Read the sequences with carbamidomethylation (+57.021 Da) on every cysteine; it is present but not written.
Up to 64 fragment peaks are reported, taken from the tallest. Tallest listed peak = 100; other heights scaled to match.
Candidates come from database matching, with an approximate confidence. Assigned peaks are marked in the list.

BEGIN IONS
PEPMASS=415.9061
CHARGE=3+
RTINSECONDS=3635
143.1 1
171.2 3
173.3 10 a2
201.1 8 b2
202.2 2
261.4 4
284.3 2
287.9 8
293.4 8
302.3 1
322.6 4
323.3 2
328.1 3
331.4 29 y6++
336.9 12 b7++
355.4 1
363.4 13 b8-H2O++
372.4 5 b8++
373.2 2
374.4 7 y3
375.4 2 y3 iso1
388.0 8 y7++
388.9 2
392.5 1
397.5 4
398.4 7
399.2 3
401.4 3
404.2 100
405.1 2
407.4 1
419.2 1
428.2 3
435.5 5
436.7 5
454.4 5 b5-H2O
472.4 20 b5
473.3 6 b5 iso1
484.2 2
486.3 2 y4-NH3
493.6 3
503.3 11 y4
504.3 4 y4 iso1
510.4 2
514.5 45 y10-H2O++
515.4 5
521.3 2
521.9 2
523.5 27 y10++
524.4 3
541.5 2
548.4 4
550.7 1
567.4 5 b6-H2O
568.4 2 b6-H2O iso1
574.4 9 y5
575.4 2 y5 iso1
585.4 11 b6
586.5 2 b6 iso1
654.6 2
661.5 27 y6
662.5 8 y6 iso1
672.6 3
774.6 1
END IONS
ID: SLTAVLSAELNK
Reliability: very high
Next best: nothing close
Mods: none | Elemental formula: C54H96N14O19 | Theoretical neutral mass: 1244.6976 Da | Precursor mass error: -0.9 ppm | Share of listed intensity explained: 57% | Protein match: Reticulon-4 (Rtn4, Q99P72) | Residues: 961-972 | Protein's organism: Mus musculus | Measured neutral mass: 1244.696 Da | Order taken from the database: S1-L2, T3-V5, L10-K12

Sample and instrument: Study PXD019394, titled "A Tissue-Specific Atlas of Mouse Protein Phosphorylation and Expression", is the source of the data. Species sampled: Mus musculus. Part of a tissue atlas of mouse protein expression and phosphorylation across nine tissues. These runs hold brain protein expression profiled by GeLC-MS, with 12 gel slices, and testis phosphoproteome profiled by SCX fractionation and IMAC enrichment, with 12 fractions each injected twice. Conditions of this sample: run type: fraction series; material: brain; extract: whole proteome, in-gel tryptic digest; fraction: 3. enzyme=trypsin. The fragmentation method was CID, and the measurements were made on LTQ Orbitrap. MS2 resolution: low (0.5 m/z tolerance).